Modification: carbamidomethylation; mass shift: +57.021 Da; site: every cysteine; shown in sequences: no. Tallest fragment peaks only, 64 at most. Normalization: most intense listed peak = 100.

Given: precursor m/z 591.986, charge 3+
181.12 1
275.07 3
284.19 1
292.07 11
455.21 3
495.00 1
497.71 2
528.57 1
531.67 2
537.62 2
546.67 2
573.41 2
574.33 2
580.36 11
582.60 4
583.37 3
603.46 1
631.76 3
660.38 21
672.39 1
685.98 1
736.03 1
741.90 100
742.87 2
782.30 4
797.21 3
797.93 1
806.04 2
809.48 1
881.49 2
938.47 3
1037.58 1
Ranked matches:
1. YQYGGLNSGR[Label:13C(6)]PVTPPR[Label:13C(6)] | confident
Modifications: a heavy SILAC label on R10 and a heavy SILAC label on R16
Chemical formula: C66[13C]12H120N24O23
Intensity explained: 72%
Bonds covered: 4 of 15
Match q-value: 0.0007
Protein match: Serine/threonine-protein phosphatase PP1-beta catalytic subunit (PPP1CB, P62140)
Species: Homo sapiens
Annotated peaks: b2-NH3 at 275.07; b2 at 292.07; b3 at 455.21; y10²⁺ at 546.67; y12²⁺ at 631.76; y13²⁺ at 660.38; y14²⁺ at 741.90

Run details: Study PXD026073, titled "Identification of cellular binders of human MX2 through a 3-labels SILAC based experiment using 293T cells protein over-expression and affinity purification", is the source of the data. The sample is from Homo sapiens. The sample: strain: 293T; material: cell lysate; extract: streptavidin affinity purification. The protein sample was treated with trypsin for digestion. Mass spectrometer used: LTQ Orbitrap Velos. Fragments were measured at unit resolution, so match them within 0.5 m/z.